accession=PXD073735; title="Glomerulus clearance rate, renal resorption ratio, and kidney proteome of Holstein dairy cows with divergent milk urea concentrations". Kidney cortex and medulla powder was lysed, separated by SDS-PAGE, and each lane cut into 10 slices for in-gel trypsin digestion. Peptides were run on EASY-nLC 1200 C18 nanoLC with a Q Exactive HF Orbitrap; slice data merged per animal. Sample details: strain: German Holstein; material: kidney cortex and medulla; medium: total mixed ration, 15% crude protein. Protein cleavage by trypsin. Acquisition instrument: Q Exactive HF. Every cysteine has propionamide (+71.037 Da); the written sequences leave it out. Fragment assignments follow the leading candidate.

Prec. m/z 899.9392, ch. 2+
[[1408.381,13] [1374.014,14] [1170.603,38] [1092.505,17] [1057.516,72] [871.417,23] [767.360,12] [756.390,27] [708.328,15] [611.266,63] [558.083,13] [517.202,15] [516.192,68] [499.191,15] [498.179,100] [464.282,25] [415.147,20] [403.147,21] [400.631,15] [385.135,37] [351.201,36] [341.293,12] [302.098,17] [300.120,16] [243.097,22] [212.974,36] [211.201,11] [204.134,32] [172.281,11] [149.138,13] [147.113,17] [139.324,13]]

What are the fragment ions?
y1 (147.113) | y2 (204.134) | y3 (351.201) | y4 (464.282) | y6 (756.390) | y7 (871.417) | y9 (1057.516) | y10 (1170.603) | b2 (243.097) | b3 (300.120) | b4 (415.147) | b5 (516.192) | b5-H2O (498.179) | b6-H2O (611.266) | int. EGD (302.098) | int. EGDT (403.147)

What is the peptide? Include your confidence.
1. [Acetyl]-AEGDTLISVDYEIFGK | 99%

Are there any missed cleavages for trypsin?
Count: 0.